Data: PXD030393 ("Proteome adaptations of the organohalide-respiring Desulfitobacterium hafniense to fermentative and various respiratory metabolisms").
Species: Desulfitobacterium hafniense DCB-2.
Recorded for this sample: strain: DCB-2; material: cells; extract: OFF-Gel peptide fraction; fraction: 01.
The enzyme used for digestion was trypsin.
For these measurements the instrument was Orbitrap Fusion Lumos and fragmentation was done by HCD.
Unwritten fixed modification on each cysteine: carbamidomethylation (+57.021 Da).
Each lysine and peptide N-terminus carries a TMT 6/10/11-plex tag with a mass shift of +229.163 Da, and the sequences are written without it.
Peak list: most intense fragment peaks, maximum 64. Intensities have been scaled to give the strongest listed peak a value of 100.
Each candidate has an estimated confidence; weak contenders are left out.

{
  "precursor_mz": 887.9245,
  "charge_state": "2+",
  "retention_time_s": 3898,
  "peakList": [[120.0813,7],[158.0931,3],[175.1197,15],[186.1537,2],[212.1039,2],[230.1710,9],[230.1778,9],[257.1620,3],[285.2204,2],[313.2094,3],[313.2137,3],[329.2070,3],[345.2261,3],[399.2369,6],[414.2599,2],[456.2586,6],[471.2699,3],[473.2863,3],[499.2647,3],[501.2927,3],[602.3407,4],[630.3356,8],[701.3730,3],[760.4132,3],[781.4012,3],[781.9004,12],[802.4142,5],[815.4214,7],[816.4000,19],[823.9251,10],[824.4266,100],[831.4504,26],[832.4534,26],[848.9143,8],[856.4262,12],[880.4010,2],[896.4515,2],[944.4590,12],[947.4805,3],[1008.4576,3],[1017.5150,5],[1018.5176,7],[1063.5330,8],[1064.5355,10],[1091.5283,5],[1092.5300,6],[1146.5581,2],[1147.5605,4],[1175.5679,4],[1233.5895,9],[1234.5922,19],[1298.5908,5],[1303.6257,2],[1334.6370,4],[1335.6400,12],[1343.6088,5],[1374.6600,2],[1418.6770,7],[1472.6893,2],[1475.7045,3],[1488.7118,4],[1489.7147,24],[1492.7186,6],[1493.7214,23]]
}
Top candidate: M(ox)TSEADAGFM(ox)QAVR, 0.90
PTMs: oxidation on M1 and oxidation on M10 | Calculated mass: 1773.8229 Da | Precursor error: +6.5 ppm | Intensity explained: 35% | Protein match: 3-chloro-4-hydroxyphenylacetate reductive dehalogenase (cprA, P81594) | Species: Desulfitobacterium hafniense | Order taken from the database: M1-D6, A7-G8, F9-M10, A12-V13
What each peak is: imm(F) (120.0813) | y1-NH3 (158.0931) | y1 (175.1197) | tag ion (230.1710) | y2-NH3 (257.1620) | y3 (345.2261) | b2-CH4SO (414.2599) | y4-NH3 (456.2586) | y4 (473.2863) | b3-CH4SO (501.2927) | b4-CH4SO (630.3356) | b5-CH4SO (701.3730) | y7-CH4SO (760.4132) | b6-CH4SO (816.4000) | y8-CH4SO (831.4504) | y8-CH4SO iso1 (832.4534) | b6 (880.4010) | b8-CH4SO (944.4590) | b8 (1008.4576) | y10-CH4SO (1017.5150) | b9-CH4SO (1091.5283) | b9-CH4SO iso1 (1092.5300) | y11-CH4SO (1146.5581) | y12-CH4SO (1233.5895) | y13-CH4SO (1334.6370)